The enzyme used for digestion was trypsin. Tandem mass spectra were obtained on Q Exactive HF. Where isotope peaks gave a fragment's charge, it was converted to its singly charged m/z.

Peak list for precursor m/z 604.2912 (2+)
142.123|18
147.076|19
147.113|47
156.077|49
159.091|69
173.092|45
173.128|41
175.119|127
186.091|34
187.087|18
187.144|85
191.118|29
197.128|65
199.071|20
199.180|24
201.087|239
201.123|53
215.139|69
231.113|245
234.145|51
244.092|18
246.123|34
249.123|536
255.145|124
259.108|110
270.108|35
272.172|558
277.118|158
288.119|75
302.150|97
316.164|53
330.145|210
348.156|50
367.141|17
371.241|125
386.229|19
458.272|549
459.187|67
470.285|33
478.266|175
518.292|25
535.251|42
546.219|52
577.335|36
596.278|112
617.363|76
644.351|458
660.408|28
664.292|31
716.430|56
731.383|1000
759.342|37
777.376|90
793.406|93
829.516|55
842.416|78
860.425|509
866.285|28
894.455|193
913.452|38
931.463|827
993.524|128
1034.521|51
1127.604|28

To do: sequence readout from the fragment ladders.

Since the precursor at m/z 604.2912 has charge 2+, its neutral mass is 1206.568 Da.

Starting from water plus a proton (19.018), the y series reads from the C-terminus:
y1 175.119: +156.101 = R
y2 272.172: +97.053 = P
y3 371.241: +99.069 = V
y4 458.272: +87.031 = S
y5 644.351: +186.079 = W
y6 731.383: +87.032 = S
y7 860.425: +129.042 = E
y8 931.463: +71.038 = A
End of the y ladder to MH+: 276.11 = possibly E + F (order not shown)

b ions in order from the N-terminus, measured from a proton (1.007):
b2 277.118: +276.111 = possibly E + F (order not shown)
b3 348.156: +71.038 = A

These steps get as far as <276.111>AESWSVPR, leaving the gaps open.

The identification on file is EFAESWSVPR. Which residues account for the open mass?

276.111 = EF (calculated 276.111)
Peptide mass: 1206.567 Da (calculated).

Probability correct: 99%
Labelled peaks: y1 175.119; y2 272.172; y3 371.241; y4 458.272; y5 644.351; y6 731.383; y7 860.425; y8 931.463; b2 277.118; b3 348.156; y2-NH3 255.145; y7-H2O 842.416; y8-H2O 913.452; b2-H2O 259.108; b3-H2O 330.145; b4-H2O 459.187; b5-H2O 546.219; a2 249.123; int. AE-CO 173.092; int. VP 197.128; int. AE 201.087; int. AES-H2O 270.108; int. AES 288.119; immonium W 159.091